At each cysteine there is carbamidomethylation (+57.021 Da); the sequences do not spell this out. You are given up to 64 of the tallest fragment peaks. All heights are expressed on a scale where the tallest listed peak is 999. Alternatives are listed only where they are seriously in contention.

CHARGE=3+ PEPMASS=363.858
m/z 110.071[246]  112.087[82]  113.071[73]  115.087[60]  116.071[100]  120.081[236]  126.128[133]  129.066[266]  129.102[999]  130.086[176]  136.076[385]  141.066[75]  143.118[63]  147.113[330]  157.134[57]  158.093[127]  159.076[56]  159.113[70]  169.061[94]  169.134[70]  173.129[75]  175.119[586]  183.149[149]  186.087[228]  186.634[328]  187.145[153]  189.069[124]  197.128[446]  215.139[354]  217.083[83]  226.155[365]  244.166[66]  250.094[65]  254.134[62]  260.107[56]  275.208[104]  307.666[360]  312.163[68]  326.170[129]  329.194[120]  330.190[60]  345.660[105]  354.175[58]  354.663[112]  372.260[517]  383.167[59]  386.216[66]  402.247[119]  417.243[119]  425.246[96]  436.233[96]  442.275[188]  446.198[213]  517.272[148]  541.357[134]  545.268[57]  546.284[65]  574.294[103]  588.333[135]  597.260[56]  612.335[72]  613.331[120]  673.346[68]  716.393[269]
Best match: ELMGATDPKK, probability 99%
Modifications: none
Elemental formula: C46H80N12O16S
Explained intensity: 31%
Order not fixed by the main ion series: E1-M3, T6-D7
Fragment ions:
- y1, 147.113
- y2, 275.208
- y3, 372.260
- y3^2, 186.634
- y5, 588.333
- y6^2, 330.190
- y7, 716.393
- y1-18, 129.102
- y1-17, 130.086
- a2, 215.139
- int(MGA), 260.107

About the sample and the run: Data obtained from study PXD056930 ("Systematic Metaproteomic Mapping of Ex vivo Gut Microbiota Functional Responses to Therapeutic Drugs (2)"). Experimental condition: organism: human gut metagenome; material: feces (ex vivo cultured gut microbiota). Digested with trypsin. Precursors were fragmented using HCD; instrument: Orbitrap Exploris 480.